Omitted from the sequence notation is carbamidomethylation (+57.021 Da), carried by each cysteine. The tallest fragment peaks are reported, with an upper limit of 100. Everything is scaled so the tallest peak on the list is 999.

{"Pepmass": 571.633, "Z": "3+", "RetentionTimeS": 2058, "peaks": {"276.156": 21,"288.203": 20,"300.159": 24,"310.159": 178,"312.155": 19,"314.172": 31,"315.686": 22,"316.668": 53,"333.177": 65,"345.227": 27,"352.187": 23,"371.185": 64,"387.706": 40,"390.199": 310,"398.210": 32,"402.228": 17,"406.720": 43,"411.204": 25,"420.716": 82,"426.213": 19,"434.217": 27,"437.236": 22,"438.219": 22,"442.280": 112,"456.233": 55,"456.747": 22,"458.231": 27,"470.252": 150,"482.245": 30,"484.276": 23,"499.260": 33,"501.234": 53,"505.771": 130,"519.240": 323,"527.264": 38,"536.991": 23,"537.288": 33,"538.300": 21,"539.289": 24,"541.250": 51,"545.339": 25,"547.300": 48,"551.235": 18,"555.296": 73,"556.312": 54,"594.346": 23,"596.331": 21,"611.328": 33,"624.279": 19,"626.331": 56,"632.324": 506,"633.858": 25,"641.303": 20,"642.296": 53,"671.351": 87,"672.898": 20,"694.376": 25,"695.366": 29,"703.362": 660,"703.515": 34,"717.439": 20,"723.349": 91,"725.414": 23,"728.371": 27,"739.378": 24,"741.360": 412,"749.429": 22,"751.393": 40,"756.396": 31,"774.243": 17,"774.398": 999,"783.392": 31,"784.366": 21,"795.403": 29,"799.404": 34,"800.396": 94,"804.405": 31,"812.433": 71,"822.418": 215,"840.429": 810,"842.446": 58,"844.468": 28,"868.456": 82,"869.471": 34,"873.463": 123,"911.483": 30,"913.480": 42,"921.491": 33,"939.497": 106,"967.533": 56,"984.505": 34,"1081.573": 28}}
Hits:
1) VTK[+226.0776]ADVVAALEGGEK: 0.80
Measured neutral mass: 1711.877 Da
Annotation: y2 = 276.156, y3 = 333.177, y4 = 390.199, y5 = 519.240, y6 = 632.324, y6^2 = 316.668, y7 = 703.362, y7^2 = 352.187, y8 = 774.398, y8^2 = 387.706, y9 = 873.463, y9^2 = 437.236, b3 = 555.296, b4 = 626.331, b5 = 741.360, b5^2 = 371.185, b6 = 840.429, b6^2 = 420.716, b7 = 939.497, b7^2 = 470.252, b8^2 = 505.771, b9 = 1081.573, y5-18 = 501.234, y8-18 = 756.396, b3-18 = 537.288, b5-18 = 723.349, b6-18 = 822.418, b7-18 = 921.491, a6 = 812.433, internal-DVV = 314.172, internal-TK[+226.0776]A = 527.264, internal-TK[+226.0776]AD = 642.296

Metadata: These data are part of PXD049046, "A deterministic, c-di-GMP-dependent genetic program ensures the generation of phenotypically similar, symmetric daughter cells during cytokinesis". Sample: Myxococcus xanthus. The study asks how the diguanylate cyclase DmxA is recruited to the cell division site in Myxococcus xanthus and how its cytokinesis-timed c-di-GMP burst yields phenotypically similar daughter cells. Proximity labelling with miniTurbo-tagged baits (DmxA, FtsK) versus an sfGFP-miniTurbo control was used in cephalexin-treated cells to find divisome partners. Sample details: material: cells; treatment: biotin 100 µM and cephalexin 35 µg/ml; time: 4 h; medium: 1% CTT liquid medium; extract: streptavidin enrichment of biotinylated proteins, on-bead tryptic digest. The proteins underwent trypsin digestion. The mass spectrometer used was Orbitrap Exploris 480, with HCD as the fragmentation method.